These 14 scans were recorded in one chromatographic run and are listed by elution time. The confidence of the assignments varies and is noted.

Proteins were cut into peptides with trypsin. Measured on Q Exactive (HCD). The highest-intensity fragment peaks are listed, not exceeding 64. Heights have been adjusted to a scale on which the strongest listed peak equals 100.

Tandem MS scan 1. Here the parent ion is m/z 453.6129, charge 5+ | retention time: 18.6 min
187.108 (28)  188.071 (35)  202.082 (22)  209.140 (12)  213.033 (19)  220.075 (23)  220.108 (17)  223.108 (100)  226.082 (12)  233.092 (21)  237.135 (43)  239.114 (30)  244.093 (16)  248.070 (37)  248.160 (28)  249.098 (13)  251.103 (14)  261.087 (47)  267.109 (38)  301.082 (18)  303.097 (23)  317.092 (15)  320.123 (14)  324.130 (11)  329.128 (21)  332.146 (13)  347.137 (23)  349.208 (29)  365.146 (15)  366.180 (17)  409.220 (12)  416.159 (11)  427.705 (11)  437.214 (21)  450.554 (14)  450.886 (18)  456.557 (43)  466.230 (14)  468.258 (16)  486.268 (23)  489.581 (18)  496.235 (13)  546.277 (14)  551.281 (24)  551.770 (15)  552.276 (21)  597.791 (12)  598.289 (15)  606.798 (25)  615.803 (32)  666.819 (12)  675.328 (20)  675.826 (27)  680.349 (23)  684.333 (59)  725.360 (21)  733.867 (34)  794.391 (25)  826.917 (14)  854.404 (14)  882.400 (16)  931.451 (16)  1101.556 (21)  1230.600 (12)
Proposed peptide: NSYSC[Carbamidomethyl]SVVHEGLHNH[Carbamidomethyl]HTTK
Est. probability: 75%
Other possibilities: none of these 25%
Precursor neutral mass: 2263.028 Da
Assigned peaks: SV internal (187.11); b_2 (202.08); VH-CO internal (209.14); SC[Carbamidomethyl]-CO internal (220.08); SY-CO internal (223.11); SY-H2O internal (233.09); VH internal (237.14); HT internal (239.11); SC[Carbamidomethyl] internal (248.07); y_2 (248.16); HE-H2O internal (249.10); SY internal (251.10); HE internal (267.11); HEG internal (324.13); H[Carbamidomethyl]H internal (332.15); b_3-H2O (347.14); y_3 (349.21); b_3 (365.15); VHE internal (366.18); HEGL internal (437.21); y_11³⁺ (456.56); y_7²⁺ (466.23); y_4-H2O (468.26); y_4 (486.27); y_12³⁺ (489.58); y_9²⁺ (551.28); y_10-H2O²⁺ (606.80); y_10²⁺ (615.80); y_11-H2O²⁺ (675.33); y_11-NH3²⁺ (675.83); y_5 (680.35); y_11²⁺ (684.33); y_12-NH3²⁺ (725.36); y_12²⁺ (733.87); y_6 (794.39); y_14²⁺ (826.92); y_7 (931.45); y_9 (1101.56); y_10 (1230.60)

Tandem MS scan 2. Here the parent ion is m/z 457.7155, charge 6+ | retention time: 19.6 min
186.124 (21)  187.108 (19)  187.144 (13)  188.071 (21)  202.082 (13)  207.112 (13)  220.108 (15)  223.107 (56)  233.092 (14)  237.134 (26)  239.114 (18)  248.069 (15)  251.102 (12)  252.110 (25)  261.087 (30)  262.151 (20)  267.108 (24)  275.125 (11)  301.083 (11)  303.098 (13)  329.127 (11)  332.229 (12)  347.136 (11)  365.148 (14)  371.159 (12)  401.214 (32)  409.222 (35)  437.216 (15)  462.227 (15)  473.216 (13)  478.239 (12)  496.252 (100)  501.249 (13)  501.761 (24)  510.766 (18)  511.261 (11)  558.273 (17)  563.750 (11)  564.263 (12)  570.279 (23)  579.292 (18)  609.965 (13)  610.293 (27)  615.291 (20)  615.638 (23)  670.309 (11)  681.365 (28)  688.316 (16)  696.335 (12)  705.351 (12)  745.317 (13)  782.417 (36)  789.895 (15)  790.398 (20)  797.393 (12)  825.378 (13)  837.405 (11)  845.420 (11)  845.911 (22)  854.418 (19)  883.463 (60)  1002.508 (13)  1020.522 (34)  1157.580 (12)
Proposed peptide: NSYSC[Carbamidomethyl]SVVHEGLHNHHTTK[Carbamidomethyl]SFSR
Est. probability: 90%
Other possibilities: none
Mods: carbamidomethylation on C5 and carbamidomethylation on K19
Precursor neutral mass: 2740.249 Da
Assigned peaks: SV internal (187.11); b_2 (202.08); SY-CO internal (223.11); SY-H2O internal (233.09); VH internal (237.13); HT internal (239.11); SC[Carbamidomethyl] internal (248.07); SY internal (251.10); HN internal (252.11); y_2 (262.15); HE internal (267.11); HH internal (275.13); b_3-H2O (347.14); b_3 (365.15); y_3 (409.22); HEGL internal (437.22); y_4-H2O (478.24); y_4 (496.25); y_8-H2O²⁺ (501.76); y_8²⁺ (510.77); y_9²⁺ (579.29); y_15³⁺ (615.64); y_5 (681.37); y_11-NH3²⁺ (696.34); y_6 (782.42); y_13²⁺ (789.90); y_13²⁺ iso1 (790.40); y_14-H2O²⁺ (845.42); y_14-NH3²⁺ (845.91); y_14²⁺ (854.42); y_7 (883.46); y_8-H2O (1002.51); y_8 (1020.52); y_9 (1157.58)

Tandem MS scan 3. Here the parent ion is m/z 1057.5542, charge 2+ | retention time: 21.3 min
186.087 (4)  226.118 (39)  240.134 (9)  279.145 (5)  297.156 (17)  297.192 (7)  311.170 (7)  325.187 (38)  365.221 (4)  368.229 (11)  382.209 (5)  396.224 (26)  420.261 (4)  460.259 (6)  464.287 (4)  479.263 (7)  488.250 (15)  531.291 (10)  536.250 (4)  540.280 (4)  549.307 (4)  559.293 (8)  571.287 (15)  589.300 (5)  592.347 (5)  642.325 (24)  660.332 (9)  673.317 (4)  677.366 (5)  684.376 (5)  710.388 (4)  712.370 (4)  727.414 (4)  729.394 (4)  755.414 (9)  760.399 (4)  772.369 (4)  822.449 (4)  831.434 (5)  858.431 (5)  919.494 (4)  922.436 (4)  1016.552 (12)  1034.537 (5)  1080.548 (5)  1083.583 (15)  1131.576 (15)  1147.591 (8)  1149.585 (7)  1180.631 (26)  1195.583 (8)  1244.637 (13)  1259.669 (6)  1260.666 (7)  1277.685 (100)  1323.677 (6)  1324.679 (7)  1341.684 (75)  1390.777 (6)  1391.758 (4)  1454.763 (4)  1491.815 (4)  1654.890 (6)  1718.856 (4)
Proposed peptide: APQVYTIPPPKEQM[Oxidation]AK[Carbamidomethyl]DK
Est. probability: 25%
Other possibilities: APQVYTIPPPKEQM[Oxidation]AKD[Carbamidomethyl]K 5%; none of these 70%
Positional isomers that this scan does not fully resolve.
Precursor neutral mass: 2113.094 Da
Assigned peaks (first sequence): b_3-H2O (279.15); b_3 (297.16); PQV internal (325.19); a_4 (368.23); b_4 (396.22); PPPK internal (420.26); PQVY internal (488.25); a_5 (531.29); PPPKE internal (549.31); b_5 (559.29); PQVYT internal (589.30); b_6-H2O (642.33); b_6 (660.33); PPPKEQ internal (677.37); y_6-CH4SO (729.39); b_7-H2O (755.41); y_7-CH4SO (858.43); y_7 (922.44); y_9-CH4SO (1083.58); y_9 (1147.59); y_10-CH4SO (1180.63); y_10 (1244.64); y_11-CH4SO (1277.69); y_11-H2O (1323.68); y_11-NH3 (1324.68); y_11 (1341.68); y_12-CH4SO (1390.78); y_12 (1454.76); y_13-CH4SO (1491.82); y_14-CH4SO (1654.89); y_14 (1718.86)

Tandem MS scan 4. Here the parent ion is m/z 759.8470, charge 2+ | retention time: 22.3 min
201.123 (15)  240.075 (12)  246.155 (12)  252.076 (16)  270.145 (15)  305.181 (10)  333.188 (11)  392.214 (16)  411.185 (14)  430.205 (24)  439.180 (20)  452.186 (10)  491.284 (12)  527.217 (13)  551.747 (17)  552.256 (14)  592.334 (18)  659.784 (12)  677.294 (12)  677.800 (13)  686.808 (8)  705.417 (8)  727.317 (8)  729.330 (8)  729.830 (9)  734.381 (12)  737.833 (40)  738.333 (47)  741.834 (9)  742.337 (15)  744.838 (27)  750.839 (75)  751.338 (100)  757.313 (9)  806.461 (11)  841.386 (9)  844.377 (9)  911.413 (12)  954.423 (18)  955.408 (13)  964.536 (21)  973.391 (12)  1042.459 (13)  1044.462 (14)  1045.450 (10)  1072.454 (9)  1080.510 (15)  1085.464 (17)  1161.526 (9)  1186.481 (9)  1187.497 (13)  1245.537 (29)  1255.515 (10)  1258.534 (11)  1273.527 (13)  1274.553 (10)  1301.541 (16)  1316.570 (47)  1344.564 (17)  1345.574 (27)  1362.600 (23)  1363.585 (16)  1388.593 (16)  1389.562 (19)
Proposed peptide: LSSEMNTSTVNSAR plus a sodium ion in place of a proton (+21.982 Da), site not determined
Est. probability: 90%
Other possibilities: none
Taxon: Homo sapiens
Precursor neutral mass: 1517.679 Da
Assigned peaks: b_2 (201.12); y_2 (246.16); b_3-H2O (270.15); y_3 (333.19); a_4 (411.19); y_4-NH3 (430.21); b_4 (439.18); y_12²⁺ (659.78); y_7 (734.38); parent-H2O²⁺ (750.84); parent-NH3²⁺ (751.34); b_9 (973.39); a_10 (1044.46); b_10 (1072.45); y_10 (1080.51); b_11 (1186.48); a_12 (1245.54); b_12-H2O (1255.52); b_12 (1273.53); y_12-NH3 (1301.54); a_13 (1316.57); b_13 (1344.56); b_13 iso1 (1345.57)

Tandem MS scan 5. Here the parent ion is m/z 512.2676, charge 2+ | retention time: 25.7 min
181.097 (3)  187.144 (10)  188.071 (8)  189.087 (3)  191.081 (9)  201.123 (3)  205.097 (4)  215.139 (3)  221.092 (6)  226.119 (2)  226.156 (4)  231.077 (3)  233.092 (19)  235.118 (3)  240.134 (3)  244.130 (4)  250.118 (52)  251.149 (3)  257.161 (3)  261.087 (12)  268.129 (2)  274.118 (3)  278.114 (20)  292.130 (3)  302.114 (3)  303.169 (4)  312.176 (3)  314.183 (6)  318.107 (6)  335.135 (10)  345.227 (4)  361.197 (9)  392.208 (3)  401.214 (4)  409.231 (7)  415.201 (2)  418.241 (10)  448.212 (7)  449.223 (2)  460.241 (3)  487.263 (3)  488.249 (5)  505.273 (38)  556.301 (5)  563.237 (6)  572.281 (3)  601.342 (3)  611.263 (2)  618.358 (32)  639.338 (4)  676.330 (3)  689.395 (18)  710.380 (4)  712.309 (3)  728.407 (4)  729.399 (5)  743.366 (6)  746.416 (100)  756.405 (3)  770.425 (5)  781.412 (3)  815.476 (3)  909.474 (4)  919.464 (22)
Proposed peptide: NYGALSSGVR
Est. probability: 99%
Other possibilities: none
Mods: none
Precursor neutral mass: 1022.521 Da
Assigned peaks: LS internal (201.12); YG internal (221.09); SGV-H2O internal (226.12); SGV internal (244.13); a_2 (250.12); y_2-NH3 (257.16); b_2-NH3 (261.09); b_2 (278.11); YGA internal (292.13); y_3-NH3 (314.18); b_3-NH3 (318.11); b_3 (335.14); y_4-NH3 (401.21); y_4 (418.24); y_5-H2O (487.26); y_5-NH3 (488.25); y_5 (505.27); y_6 (618.36); y_7 (689.40); y_8-H2O (728.41); y_8 (746.42); y_9 (909.47)

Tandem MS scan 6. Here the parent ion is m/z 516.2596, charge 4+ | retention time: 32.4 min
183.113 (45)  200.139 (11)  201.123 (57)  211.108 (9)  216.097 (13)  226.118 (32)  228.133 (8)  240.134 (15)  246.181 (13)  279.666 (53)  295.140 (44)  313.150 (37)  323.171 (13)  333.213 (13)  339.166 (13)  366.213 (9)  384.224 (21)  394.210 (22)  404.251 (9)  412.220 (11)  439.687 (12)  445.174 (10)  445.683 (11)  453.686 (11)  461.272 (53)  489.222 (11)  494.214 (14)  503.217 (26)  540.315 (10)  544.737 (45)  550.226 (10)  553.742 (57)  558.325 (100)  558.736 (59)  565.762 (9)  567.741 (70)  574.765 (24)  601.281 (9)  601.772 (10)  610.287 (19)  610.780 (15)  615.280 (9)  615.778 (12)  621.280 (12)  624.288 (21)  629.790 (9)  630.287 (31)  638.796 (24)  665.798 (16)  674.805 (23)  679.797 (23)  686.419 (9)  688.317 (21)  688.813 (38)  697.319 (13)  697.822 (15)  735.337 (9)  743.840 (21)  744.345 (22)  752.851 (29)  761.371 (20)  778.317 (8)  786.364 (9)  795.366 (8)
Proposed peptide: EVQLQQSGPELEKPGASVK + a calcium ion in place of two protons (+37.947 Da) (site open)
Est. probability: 40%
Other possibilities: none of these 60%
Precursor neutral mass: 2061.009 Da
Assigned peaks: a_2 (201.12); b_2-H2O (211.11); GAS internal (216.10); PGA internal (226.12); y_2 (246.18); y_6²⁺ (279.67); PGAS internal (313.15); y_3 (333.21); b_3-H2O (339.17); y_4 (404.25); EKPG internal (412.22); y_5 (461.27); y_6-H2O (540.32); y_6 (558.33); y_7 (686.42); b_13-H2O²⁺ (743.84); b_13-NH3²⁺ (744.35); b_13²⁺ (752.85)

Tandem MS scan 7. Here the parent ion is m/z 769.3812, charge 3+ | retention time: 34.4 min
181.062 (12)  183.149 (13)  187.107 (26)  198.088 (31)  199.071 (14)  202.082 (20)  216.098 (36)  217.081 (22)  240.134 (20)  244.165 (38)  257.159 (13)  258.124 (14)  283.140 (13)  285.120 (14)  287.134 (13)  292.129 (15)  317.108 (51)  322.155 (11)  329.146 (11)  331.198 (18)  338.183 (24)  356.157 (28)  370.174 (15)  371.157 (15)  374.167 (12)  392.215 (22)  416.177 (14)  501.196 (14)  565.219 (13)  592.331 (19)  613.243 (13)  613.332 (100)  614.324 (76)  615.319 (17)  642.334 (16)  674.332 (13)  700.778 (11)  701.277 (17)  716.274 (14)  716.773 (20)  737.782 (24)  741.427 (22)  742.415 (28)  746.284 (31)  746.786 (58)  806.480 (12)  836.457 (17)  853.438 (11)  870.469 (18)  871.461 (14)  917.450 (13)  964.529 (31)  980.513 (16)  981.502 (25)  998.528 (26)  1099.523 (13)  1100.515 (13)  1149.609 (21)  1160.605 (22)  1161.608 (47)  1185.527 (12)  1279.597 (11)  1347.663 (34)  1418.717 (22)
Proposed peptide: ASQSVSNDVAWYQQ[Deamidated]KPGQSPK
Est. probability: 55%
Other possibilities: ASQSVSNDVAWYQQKPGQ[Deamidated]SPK 30%
Positional isomers that this scan does not fully resolve.
Precursor neutral mass: 2305.122 Da
Assigned peaks (first sequence): y_2 (244.17); PGQ internal (283.14); b_3 (287.13); SND internal (317.11); NDV internal (329.15); y_3 (331.20); b_4-H2O (356.16); PGQS internal (370.17); b_4 (374.17); VSND internal (416.18); y_6 (613.33); y_11²⁺ (674.33); y_7 (741.43); y_8-NH3 (853.44); y_8 (870.47); y_16²⁺ (917.45); y_9-H2O (980.51); y_9-NH3 (981.50); y_9 (998.53); y_10 (1161.61); y_11 (1347.66); y_12 (1418.72)

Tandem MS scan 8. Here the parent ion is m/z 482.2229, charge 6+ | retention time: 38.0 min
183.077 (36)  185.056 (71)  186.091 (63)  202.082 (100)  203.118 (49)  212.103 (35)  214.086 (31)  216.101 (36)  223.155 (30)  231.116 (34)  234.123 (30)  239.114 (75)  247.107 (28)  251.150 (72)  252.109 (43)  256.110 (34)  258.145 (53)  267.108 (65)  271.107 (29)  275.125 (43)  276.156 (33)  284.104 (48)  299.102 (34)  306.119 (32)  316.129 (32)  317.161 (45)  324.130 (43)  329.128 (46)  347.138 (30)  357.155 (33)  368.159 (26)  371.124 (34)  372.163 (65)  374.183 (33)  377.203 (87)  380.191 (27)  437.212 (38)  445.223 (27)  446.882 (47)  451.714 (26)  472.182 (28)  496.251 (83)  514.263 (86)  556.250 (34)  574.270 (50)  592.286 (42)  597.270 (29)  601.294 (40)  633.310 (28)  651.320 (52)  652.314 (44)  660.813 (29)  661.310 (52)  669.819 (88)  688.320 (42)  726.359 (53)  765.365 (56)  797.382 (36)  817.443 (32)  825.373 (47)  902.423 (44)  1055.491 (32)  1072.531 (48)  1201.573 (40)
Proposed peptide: none found
Precursor neutral mass: 2887.294 Da

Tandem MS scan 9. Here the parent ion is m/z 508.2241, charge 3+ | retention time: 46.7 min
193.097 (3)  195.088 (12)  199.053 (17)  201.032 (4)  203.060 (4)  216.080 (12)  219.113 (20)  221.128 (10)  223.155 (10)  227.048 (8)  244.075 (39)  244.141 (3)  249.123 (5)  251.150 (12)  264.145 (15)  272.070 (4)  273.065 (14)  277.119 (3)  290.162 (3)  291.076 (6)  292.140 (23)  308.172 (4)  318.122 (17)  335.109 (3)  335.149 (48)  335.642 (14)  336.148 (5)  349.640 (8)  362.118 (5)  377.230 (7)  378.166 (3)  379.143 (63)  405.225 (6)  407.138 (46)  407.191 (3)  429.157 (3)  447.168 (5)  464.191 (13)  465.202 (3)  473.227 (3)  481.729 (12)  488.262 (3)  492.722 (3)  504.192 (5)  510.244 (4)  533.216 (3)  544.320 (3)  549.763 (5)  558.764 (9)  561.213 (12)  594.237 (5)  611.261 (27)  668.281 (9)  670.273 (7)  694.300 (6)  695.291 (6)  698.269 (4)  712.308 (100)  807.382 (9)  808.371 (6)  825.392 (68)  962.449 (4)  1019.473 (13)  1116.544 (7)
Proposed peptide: [Delta:H(2)C(2)]-C[Carbamidomethyl]GYPGHLTFEC[Carbamidomethyl]R
Est. probability: 90%
Other possibilities: none
Mods: an acetaldehyde adduct on the N-terminus, carbamidomethylation on C1 and carbamidomethylation on C11
Taxon: Homo sapiens
Precursor neutral mass: 1521.650 Da
Assigned peaks: GH internal (195.09); a_2 (216.08); TF-CO internal (221.13); HL-CO internal (223.16); b_2 (244.08); TF internal (249.12); HL internal (251.15); FE internal (277.12); PGH internal (292.14); GHL internal (308.17); y_2-NH3 (318.12); y_2 (335.15); b_6²⁺ (349.64); TFE internal (378.17); a_3 (379.14); PGHL internal (405.23); b_3 (407.14); y_3-NH3 (447.17); y_3 (464.19); y_7²⁺ (481.73); b_4 (504.19); y_8²⁺ (510.24); a_5 (533.22); y_9-H2O²⁺ (549.76); y_9²⁺ (558.76); b_5 (561.21); y_4-NH3 (594.24); y_4 (611.26); a_6 (670.27); y_5-H2O (694.30); b_6 (698.27); y_5 (712.31); y_6-H2O (807.38); y_6-NH3 (808.37); y_6 (825.39); y_7 (962.45); y_8 (1019.47)

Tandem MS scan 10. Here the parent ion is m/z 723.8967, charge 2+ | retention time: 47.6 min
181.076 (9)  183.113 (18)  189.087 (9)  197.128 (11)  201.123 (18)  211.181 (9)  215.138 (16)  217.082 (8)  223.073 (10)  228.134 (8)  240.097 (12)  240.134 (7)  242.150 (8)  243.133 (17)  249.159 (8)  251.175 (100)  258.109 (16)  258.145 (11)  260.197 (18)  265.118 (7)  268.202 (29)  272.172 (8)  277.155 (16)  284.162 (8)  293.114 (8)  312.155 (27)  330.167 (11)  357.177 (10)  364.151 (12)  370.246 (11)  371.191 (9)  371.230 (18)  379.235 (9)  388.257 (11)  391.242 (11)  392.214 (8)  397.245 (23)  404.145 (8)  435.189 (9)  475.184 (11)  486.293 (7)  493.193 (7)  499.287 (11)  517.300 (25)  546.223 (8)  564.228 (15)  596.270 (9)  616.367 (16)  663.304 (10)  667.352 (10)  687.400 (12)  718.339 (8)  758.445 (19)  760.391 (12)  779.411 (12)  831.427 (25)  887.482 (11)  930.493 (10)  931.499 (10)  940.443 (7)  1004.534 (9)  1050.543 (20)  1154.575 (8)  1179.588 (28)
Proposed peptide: [Delta:H(2)C(2)]-LKEYEAAVEQLK
Est. probability: 85%
Other possibilities: none of these 15%
Mods: an acetaldehyde adduct on the N-terminus
Precursor neutral mass: 1445.779 Da
Assigned peaks: EQ-H2O internal (240.10); KE-H2O internal (240.13); QL internal (242.15); b_2-NH3 (251.18); EQ internal (258.11); KE internal (258.15); y_2 (260.20); EY-CO internal (265.12); b_2 (268.20); EY internal (293.11); VEQ internal (357.18); YEA internal (364.15); y_3-H2O (370.25); EQL internal (371.19); y_3-NH3 (371.23); b_3-H2O (379.24); y_3 (388.26); b_3 (397.25); YEAA internal (435.19); EYEA internal (493.19); y_4-H2O (499.29); y_4 (517.30); y_5 (616.37); y_6 (687.40); y_7 (758.45); b_6 (760.39); b_7 (831.43); y_8 (887.48); b_8 (930.49); b_8 iso1 (931.50); y_9 (1050.54); y_10 (1179.59)

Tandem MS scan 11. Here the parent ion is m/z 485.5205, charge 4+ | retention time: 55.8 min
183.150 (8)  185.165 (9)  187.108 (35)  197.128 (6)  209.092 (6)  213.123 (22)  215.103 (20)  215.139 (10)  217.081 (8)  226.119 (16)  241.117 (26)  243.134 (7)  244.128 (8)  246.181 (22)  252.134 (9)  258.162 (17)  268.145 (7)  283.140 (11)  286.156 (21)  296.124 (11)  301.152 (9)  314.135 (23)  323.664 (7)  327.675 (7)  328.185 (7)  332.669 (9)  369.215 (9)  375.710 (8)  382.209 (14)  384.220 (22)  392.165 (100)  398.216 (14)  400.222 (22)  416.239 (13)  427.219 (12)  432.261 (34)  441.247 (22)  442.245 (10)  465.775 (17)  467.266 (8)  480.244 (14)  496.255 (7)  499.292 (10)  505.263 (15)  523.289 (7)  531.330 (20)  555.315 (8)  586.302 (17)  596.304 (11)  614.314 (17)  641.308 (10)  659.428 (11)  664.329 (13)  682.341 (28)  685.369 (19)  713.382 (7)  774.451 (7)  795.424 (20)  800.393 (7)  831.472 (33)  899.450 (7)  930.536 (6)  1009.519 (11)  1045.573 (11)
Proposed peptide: [Delta:H(2)C(2)]-VDKPSEIVDVGDKVWVK
Est. probability: 80%
Other possibilities: none of these 20%
Precursor neutral mass: 1938.053 Da
Assigned peaks: a_2 (213.12); b_2 (241.12); y_2 (246.18); b_5-H2O²⁺ (268.15); PSE-H2O internal (296.12); GDK internal (301.15); PSE internal (314.14); IVD internal (328.19); b_6-H2O²⁺ (332.67); b_3 (369.22); b_7²⁺ (398.22); VGDK internal (400.22); y_7²⁺ (416.24); PSEI internal (427.22); y_3 (432.26); y_8²⁺ (465.78); b_9-H2O²⁺ (496.26); b_9²⁺ (505.26); y_9²⁺ (523.29); y_4 (531.33); y_5 (659.43); b_6-H2O (664.33); b_6 (682.34); y_12-NH3²⁺ (685.37); y_6 (774.45); b_7 (795.42); y_7 (831.47); y_8 (930.54); b_9 (1009.52); y_9 (1045.57)

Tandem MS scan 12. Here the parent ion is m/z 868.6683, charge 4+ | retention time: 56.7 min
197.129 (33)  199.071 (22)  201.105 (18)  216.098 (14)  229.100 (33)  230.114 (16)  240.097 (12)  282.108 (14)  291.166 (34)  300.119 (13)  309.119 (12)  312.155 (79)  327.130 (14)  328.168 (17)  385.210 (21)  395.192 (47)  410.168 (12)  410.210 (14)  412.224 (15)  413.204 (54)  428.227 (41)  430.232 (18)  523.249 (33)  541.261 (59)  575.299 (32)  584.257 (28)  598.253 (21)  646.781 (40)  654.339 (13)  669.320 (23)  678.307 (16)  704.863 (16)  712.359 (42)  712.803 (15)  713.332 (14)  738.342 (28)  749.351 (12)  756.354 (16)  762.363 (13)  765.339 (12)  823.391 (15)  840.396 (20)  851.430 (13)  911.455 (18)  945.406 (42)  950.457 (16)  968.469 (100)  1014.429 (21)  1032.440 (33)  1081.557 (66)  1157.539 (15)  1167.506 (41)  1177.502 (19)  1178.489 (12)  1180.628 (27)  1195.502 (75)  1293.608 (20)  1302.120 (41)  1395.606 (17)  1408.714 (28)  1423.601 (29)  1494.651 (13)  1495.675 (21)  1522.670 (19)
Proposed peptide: [Delta:H(2)C(2)]-LGDTQQSIPGNEERFDSYPMVLGAQHFHSGK
Est. probability: 90%
Other possibilities: none
Mods: an acetaldehyde adduct on the N-terminus
Taxon: Homo sapiens
Precursor neutral mass: 3470.644 Da
Assigned peaks: b_2 (197.13); PM-CO internal (201.11); QS internal (216.10); PM internal (229.10); TQ internal (230.11); y_3 (291.17); b_3 (312.16); PMV internal (328.17); a_4 (385.21); b_4-H2O (395.19); y_4-H2O (410.21); b_4 (413.20); y_4 (428.23); b_5-H2O (523.25); b_5 (541.26); y_5 (575.30); b_6 (669.32); y_13²⁺ (704.86); y_6 (712.36); b_7-H2O (738.34); b_7 (756.35); y_7-NH3 (823.39); b_8-H2O (851.43); y_8 (911.46); y_9-H2O (950.46); y_9 (968.47); y_10 (1081.56); y_11 (1180.63); y_23-NH3²⁺ (1293.61); y_23²⁺ (1302.12); y_13 (1408.71)

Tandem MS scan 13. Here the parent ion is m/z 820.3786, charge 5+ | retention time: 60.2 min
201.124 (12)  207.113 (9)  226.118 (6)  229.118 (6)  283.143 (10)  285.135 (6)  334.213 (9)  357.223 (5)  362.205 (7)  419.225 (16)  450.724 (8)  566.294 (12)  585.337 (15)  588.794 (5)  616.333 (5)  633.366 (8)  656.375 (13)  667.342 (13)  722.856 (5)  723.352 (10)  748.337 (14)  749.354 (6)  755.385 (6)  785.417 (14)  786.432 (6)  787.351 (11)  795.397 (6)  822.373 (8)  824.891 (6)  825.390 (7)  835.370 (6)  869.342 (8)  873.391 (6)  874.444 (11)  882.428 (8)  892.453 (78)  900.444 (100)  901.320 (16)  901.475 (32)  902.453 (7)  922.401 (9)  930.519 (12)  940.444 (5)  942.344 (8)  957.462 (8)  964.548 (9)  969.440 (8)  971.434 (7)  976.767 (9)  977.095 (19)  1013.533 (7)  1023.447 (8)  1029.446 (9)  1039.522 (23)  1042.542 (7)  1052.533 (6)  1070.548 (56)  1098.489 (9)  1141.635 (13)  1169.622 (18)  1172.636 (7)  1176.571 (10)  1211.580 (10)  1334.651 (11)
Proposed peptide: SGSDYSLTISSLESEDFVDYYC[Carbamidomethyl]LQYASSPYTFGGGTK at M+3
Est. probability: 55%
Other possibilities: none of these 45%
Precursor neutral mass: 4096.857 Da (M+3 peak)
Assigned peaks: y_4 (362.21); y_5 (419.23); y_6 (566.29); y_7 (667.34); y_18-NH3²⁺ (1023.45); b_11 (1098.49); b_12 (1211.58)

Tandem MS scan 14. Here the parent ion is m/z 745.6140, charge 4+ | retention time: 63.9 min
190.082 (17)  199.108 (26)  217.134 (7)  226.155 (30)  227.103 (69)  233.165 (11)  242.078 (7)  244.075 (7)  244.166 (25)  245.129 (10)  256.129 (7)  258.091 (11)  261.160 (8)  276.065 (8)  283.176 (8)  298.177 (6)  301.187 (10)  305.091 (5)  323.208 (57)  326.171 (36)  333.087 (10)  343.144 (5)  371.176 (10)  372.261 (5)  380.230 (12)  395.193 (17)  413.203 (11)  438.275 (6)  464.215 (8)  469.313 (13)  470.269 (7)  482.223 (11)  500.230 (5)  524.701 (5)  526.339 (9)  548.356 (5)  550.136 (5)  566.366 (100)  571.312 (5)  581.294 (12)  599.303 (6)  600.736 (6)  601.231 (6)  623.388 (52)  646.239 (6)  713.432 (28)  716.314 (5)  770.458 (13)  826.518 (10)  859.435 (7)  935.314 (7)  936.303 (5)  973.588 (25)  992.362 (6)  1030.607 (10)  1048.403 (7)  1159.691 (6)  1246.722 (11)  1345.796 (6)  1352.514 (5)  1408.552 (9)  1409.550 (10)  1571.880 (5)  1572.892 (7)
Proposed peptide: [Carbamidomethyl]-DC[Carbamidomethyl]GC[Carbamidomethyl]KPC[Carbamidomethyl]IC[Carbamidomethyl]TVPEVSSVFIFPPKPK
Est. probability: 30%
Other possibilities: DC[Carbamidomethyl]GC[Carbamidomethyl]K[Carbamidomethyl]PC[Carbamidomethyl]IC[Carbamidomethyl]TVPEVSSVFIFPPKPK 30%; D[Carbamidomethyl]C[Carbamidomethyl]GC[Carbamidomethyl]KPC[Carbamidomethyl]IC[Carbamidomethyl]TVPEVSSVFIFPPKPK 10%; none of these 30%
Positional isomers that this scan does not fully resolve.
Precursor neutral mass: 2978.427 Da
Assigned peaks (first sequence): y_2-H2O (226.16); y_2 (244.17); TVP internal (298.18); a_2 (305.09); PPK internal (323.21); VPE internal (326.17); b_2 (333.09); PC[Carbamidomethyl]I internal (371.18); y_3 (372.26); PEVS internal (413.20); y_4 (469.31); b_8²⁺ (524.70); b_4 (550.14); y_5 (566.37); PEVSSV internal (599.30); b_10-H2O²⁺ (646.24); y_6 (713.43); y_7 (826.52); b_7 (935.31); y_8 (973.59); b_8 (1048.40); y_10 (1159.69); y_11 (1246.72); y_12 (1345.80); b_11 (1408.55); b_11 iso1 (1409.55); y_14 (1571.88); y_14 iso1 (1572.89)